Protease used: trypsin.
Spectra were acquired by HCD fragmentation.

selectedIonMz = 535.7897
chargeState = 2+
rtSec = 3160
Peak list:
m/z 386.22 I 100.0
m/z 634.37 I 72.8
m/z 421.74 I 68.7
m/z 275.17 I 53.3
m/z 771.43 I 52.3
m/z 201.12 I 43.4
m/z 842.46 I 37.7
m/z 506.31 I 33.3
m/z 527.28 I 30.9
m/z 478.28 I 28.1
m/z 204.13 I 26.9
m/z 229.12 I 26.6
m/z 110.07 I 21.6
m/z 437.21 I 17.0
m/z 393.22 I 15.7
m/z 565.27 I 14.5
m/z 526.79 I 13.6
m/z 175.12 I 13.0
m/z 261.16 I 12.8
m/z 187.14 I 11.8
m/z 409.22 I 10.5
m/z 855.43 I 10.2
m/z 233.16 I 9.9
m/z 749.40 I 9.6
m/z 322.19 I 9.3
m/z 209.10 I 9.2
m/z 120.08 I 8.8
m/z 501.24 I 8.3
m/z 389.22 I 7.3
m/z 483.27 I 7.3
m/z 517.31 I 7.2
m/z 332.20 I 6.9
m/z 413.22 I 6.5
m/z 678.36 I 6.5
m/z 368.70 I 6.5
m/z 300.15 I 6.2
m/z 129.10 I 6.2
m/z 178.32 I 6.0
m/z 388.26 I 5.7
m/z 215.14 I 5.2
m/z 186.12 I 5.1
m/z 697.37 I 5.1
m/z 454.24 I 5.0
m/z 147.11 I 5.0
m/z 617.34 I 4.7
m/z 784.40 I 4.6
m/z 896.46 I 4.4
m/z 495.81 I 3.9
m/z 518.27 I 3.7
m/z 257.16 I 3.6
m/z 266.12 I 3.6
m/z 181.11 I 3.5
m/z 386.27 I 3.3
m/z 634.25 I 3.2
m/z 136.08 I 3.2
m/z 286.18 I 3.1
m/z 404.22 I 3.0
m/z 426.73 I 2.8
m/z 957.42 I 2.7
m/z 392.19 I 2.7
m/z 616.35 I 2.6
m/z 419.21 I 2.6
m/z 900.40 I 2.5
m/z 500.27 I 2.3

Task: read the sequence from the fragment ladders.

The precursor appears at m/z 535.7897 with charge 2+; its neutral mass is 1069.565 Da.

y series, reading in from the C-terminus, initial value water plus a proton (19.018):
y1 175.12: +156.10 = R
y2 322.19: +147.07 = F
y3 393.22: +71.03 = A
y4 506.31: +113.09 = L/I
y5 634.37: +128.06 = Q
y6 771.43: +137.06 = H
y7 842.46: +71.03 = A
Intact peptide (MH+) less the final y ion: 228.11 = maybe D + L/I, or E + V, or M + P; order not shown

With a proton (1.007) as the starting point, the b ladder from the N-terminus reads:
b2 229.12: +228.11 = maybe D + L/I, or E + V, or M + P; order not shown
b3 300.15: +71.03 = A
b4 437.21: +137.06 = H
b5 565.27: +128.06 = Q
b6 678.36: +113.09 = L/I
b7 749.40: +71.04 = A
b8 896.46: +147.06 = F
From the last b ion up to MH+ less water: 156.10 = R

Putting the steps together: [228.11]AHQLAFR. This is not a full sequence. L stands for leucine or isoleucine, which have the same mass.

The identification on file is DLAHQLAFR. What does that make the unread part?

DL accounts for the 228.11 gap (calc. 228.111).
Peptide mass: 1069.567 Da (calculated).

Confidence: 99%
Peaks accounted for:
immonium H: 110.07
immonium F: 120.08
y_1+: 175.12
internal AH-CO: 181.11
a_2+: 201.12
internal AH: 209.10
b_2+: 229.12
internal HQ: 266.12
b_3+: 300.15
y_2+: 322.19
internal LAF: 332.20
y_6++: 386.22
y_3+: 393.22
a_4+: 409.22
y_7-NH3++: 413.22
b_4-H2O+: 419.21
y_7++: 421.74
b_4+: 437.21
y_8++: 478.28
y_4+: 506.31
prec-H2O++: 526.79
prec-NH3++: 527.28
b_5+: 565.27
y_5-NH3+: 617.34
y_5+: 634.37
b_6+: 678.36
b_7+: 749.40
y_6+: 771.43
y_7+: 842.46
b_8+: 896.46